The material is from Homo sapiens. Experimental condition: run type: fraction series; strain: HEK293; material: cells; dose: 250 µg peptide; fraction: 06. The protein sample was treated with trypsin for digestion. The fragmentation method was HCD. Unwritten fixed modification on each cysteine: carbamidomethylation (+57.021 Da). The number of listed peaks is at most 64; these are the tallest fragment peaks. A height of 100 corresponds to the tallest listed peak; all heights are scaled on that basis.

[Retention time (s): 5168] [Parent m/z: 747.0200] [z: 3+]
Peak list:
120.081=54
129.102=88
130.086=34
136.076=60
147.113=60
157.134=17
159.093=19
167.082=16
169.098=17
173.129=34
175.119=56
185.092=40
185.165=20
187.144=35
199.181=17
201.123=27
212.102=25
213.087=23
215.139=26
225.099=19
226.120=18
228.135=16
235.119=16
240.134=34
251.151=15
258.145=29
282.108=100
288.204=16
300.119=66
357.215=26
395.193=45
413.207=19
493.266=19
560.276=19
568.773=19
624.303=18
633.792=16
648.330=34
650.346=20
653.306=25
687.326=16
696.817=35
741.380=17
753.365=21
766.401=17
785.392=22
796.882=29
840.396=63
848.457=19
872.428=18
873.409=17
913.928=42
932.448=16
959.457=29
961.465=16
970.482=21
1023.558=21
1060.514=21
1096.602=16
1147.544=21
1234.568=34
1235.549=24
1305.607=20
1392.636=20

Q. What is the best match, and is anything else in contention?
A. DPSLFSSLSASSTSSHGSSAAQK, probability 99%

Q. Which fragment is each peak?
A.
m/z 282.108: b3-18
m/z 129.102: y1-18
m/z 300.119: b3
m/z 840.396: y18(2+)
m/z 147.113: y1
m/z 120.081: imm(F)
m/z 395.193: b4-18
m/z 913.928: y19(2+)
m/z 185.092: a2
m/z 696.817: y15(2+)
m/z 1234.568: y13
m/z 173.129: internal SL-28
m/z 648.330: y7
m/z 130.086: y1-17
m/z 959.457: y10
m/z 796.882: y17(2+)
m/z 258.145: y2-17
m/z 201.123: internal SL
m/z 653.306: y14(2+)
m/z 213.087: b2
m/z 785.392: y8
m/z 753.365: y16(2+)
m/z 970.482: y20(2+)
m/z 1147.544: y12
m/z 1060.514: y11
m/z 1392.636: y15
m/z 1305.607: y14
m/z 225.099: internal SH
m/z 560.276: b5
m/z 413.207: b4
m/z 872.428: y9
m/z 961.465: y20-18(2+)